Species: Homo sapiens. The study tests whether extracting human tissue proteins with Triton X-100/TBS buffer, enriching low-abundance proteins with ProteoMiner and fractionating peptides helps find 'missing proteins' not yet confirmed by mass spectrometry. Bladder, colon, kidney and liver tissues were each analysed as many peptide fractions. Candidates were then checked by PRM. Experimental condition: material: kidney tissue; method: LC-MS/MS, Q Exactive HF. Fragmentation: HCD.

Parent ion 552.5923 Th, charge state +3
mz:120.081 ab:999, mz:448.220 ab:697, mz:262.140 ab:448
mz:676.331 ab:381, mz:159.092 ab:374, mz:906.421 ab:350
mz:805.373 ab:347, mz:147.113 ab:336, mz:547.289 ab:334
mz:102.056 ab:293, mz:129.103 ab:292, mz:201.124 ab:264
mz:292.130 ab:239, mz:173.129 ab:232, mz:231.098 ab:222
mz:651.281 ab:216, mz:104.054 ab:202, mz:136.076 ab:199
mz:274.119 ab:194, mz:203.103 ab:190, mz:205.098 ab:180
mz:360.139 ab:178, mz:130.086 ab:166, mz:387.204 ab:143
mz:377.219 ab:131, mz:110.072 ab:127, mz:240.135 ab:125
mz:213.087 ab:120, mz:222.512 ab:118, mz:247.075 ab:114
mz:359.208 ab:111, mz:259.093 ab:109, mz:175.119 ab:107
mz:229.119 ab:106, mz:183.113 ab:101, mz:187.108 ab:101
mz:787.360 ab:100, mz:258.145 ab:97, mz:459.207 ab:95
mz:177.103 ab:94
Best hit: FGSIMDVTEEVWDK
ID confidence: tentative, 60%
Other candidates: FGSLMDVTEEVWDK, speculative, 35%
Matched peaks, assuming the first:
ion	m/z
immonium E	102.056
immonium M	104.054
immonium F	120.081
y1-H2O	129.103
y1-NH3	130.086
y1	147.113
immonium W	159.092
int. SI-CO	173.129
a2	177.103
int. SI-H2O	183.113
int. SI	201.124
int. TE-CO	203.103
b2	205.098
int. TE-H2O	213.087
int. EV	229.119
int. TE	231.098
int. GSI-H2O	240.135
int. MD	247.075
int. GSI	258.145
int. EE	259.093
y2	262.140
b3-H2O	274.119
b3	292.130
int. TEE	360.139
b4-H2O	387.204
y3	448.220
int. VTEE	459.207
y4	547.289
b6	651.281
y5	676.331
y6-H2O	787.360
y6	805.373
y7	906.421